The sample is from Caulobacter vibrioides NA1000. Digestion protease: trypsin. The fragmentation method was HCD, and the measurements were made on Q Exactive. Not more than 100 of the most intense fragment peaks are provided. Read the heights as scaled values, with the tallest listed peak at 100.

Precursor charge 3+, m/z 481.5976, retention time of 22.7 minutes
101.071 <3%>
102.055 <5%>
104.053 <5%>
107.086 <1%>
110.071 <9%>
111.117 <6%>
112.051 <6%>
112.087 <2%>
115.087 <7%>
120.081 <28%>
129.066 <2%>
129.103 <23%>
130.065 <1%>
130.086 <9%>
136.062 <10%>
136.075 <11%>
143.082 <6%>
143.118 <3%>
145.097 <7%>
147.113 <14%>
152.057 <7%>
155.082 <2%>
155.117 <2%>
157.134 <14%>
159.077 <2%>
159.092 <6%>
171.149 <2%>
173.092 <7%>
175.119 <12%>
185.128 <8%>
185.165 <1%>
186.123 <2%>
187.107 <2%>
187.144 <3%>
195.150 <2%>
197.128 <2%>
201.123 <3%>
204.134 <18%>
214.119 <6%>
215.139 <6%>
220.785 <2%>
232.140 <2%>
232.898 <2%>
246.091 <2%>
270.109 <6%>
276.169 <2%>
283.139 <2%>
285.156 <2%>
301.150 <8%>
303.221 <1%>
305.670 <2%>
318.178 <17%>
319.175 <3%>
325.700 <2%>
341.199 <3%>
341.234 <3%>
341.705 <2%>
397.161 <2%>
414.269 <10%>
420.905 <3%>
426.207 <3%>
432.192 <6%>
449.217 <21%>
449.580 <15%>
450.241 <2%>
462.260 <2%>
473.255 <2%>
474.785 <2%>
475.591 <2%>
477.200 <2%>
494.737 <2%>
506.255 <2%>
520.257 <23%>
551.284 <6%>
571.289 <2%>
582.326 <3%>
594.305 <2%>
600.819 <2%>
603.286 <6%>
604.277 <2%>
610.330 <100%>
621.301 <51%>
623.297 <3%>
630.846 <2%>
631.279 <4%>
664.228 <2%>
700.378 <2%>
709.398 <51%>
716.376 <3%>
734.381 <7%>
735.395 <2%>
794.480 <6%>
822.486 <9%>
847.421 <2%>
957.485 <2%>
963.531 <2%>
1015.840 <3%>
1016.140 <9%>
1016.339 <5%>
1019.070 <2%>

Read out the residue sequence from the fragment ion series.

Given a precursor m/z of 481.5976 and a charge of 3+, the neutral mass equals 1441.771 Da.

y series from the C-terminal end, starting value H2O + H+ (19.018):
y1 147.113: +128.095 = K
y2 204.134: +57.021 = G
y3 318.178: +114.044 = N
y4 449.217: +131.039 = M
y5 520.257: +71.040 = A
y6 621.301: +101.044 = T
y7 734.381: +113.080 = L/I
Last y ion to whole peptide (MH+): 708.40 = residues not identified by this step

b series, reading in from the N-terminus, initial value a proton (1.007):
b2 185.128: +184.121 = a gap that may be A + L/I (this step gives no order)
b3 341.234: +156.106 = R
b 610.330: +269.096 = residues not identified by this step
b 709.398: +99.068 = V
b 822.486: +113.088 = L/I

Together the steps give (184.121 Da)R(269.096 Da)VLTAMNGK, with each open stretch written as its mass. L is written for L/I.

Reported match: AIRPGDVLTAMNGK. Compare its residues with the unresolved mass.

184.121 Da is AI, whose residues add up to 184.121.
269.096 Da is PGD, whose residues add up to 269.101.
The peptide's calculated mass is 1441.771 Da.

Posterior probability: 99%
Annotated peaks: 104.053 = imm(M) | 112.087 = imm(R-NH3) | 129.103 = y_1-H2O | 130.086 = y_1-NH3 | 145.097 = TA-CO internal | 147.113 = y_1 | 155.082 = PG internal | 157.134 = a_2 | 173.092 = TA internal | 185.128 = b_2 | 186.123 = y_2-H2O | 187.107 = y_2-NH3 | 187.144 = LT-CO internal | 197.128 = LT-H2O internal | 204.134 = y_2 | 215.139 = LT internal | 246.091 = MN internal | 270.109 = PGD internal | 301.150 = y_3-NH3 | 305.670 = b_6^2 | 318.178 = y_3 | 341.234 = b_3 | 426.207 = RPGD internal | 432.192 = y_4-NH3 | 449.217 = y_4 | 475.591 = p-H2O^3 | 494.737 = y_10-NH3^2 | 520.257 = y_5 | 603.286 = y_6-H2O | 604.277 = y_6-NH3 | 610.330 = b_6 | 621.301 = y_6 | 709.398 = b_7 | 716.376 = y_7-H2O | 734.381 = y_7 | 822.486 = b_8